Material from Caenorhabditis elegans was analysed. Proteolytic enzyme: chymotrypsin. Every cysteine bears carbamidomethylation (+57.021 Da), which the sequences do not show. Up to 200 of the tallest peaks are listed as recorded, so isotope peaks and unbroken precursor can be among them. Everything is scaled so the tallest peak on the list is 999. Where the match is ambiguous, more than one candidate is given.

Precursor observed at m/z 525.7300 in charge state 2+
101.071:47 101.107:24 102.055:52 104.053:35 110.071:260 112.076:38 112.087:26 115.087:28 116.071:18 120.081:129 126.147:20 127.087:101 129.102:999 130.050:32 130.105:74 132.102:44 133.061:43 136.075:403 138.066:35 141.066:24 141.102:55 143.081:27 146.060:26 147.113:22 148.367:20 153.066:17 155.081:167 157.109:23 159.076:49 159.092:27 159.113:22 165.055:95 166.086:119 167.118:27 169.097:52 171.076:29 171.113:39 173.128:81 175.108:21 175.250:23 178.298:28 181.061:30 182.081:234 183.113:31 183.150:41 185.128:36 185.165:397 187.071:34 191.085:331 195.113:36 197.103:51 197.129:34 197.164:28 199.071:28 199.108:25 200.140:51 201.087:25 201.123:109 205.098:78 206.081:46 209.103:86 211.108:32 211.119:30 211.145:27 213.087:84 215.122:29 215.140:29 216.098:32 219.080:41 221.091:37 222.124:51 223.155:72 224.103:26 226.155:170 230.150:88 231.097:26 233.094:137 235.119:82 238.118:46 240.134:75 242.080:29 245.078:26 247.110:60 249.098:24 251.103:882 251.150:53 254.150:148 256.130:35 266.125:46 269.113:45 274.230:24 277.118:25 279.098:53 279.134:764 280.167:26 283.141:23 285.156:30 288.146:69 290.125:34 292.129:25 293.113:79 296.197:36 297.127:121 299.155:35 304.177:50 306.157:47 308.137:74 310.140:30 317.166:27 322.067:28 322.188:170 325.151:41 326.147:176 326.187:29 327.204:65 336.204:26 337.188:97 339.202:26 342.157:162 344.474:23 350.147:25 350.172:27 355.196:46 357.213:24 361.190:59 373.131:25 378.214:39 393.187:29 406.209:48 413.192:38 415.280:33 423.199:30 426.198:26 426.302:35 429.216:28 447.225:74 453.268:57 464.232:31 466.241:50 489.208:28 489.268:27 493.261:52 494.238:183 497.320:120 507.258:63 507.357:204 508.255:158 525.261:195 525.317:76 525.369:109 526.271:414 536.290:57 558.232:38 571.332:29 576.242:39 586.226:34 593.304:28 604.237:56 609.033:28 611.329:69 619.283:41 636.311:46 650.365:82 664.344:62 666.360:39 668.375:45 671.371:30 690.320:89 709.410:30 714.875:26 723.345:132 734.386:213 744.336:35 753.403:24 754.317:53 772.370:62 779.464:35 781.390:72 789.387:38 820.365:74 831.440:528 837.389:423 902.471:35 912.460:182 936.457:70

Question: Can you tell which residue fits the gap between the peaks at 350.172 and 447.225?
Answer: The gap equals 97.053 and corresponds to proline (P), which has a residue mass of 97.053.

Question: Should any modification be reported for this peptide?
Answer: Nope.

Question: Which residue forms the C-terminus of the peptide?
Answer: Residue: tyrosine (Y).

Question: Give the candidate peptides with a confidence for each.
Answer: DYTSHPAPY - highly likely, 85%

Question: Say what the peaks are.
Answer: 110.071 imm. H; 136.075 imm. Y; 182.081 y1; 251.103 a2; 279.098 b2; 279.134 y2; 306.157 HPA internal; 308.137 TSH-H2O internal; 326.147 TSH internal; 350.172 y3; 393.187 SHPA internal; 423.199 TSHP internal; 429.216 y4-H2O; 447.225 y4; 489.208 YTSH internal; 576.242 a5; 586.226 b5-H2O; 604.237 b5; 754.317 b7-H2O; 772.370 y7

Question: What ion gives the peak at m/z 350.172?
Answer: m/z 350.172 represents y3, namely the last 3 residues (APY), charge 1+.

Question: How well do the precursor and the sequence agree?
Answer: m/z (calc) = 525.7300; error = 0.0 ppm.

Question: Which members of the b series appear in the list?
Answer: b2 and b5.

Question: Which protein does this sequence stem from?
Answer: Putative UDP-glucuronosyltransferase ugt-47 (ugt-47, Q21706), residues 178 to 186.